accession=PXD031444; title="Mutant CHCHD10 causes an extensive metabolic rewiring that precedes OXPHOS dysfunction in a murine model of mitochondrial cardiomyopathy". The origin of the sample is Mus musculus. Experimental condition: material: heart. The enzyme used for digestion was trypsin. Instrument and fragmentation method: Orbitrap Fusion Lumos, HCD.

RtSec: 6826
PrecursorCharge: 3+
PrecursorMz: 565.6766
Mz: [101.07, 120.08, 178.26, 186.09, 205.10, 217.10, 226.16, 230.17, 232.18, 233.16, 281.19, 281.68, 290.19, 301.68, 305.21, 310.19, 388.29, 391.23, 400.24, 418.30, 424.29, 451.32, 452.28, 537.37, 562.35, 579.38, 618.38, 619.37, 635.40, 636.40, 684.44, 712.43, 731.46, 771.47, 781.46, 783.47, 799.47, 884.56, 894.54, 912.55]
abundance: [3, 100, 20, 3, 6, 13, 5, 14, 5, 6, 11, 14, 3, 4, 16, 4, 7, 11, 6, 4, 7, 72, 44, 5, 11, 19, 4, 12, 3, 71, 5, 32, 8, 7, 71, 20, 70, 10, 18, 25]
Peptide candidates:
  (+304.21)-FLFSLFGQK(+304.21) [0.99]
Mods: a TMTpro tag on the N-terminus and a TMTpro tag on K9; Monoisotopic mass: 1694.0053 Da; Share of listed intensity explained: 85%; Backbone bonds with an ion: 7 of 8; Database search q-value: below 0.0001; Protein match: Aminoacyl tRNA synthase complex-interacting multifunctional protein 2 (Aimp2, Q8R010); Residues: 216-224; Measured neutral mass: 1694.008 Da; Residues the ladder does not order: L2-F3
Identified fragments: F immonium = 120.08, y1 = 451.32, y3 = 636.40, b4-H2O = 781.46, b4 = 799.47, b1 = 452.28, b3 = 712.43, b5 = 912.55, y4 = 783.47, y2 = 579.38, b5-H2O = 894.54, tag ion = 305.21, y2-NH3++ = 281.68, y3-NH3 = 619.37, y2-NH3 = 562.35, a5 = 884.56, a4 = 771.47, a1 = 424.29, int. FG = 205.10, a3 = 684.44, a2 = 537.37, y1++ = 226.16, y3-NH3++ = 310.19, y2++ = 290.19, Q immonium = 101.07, int. GQ = 186.09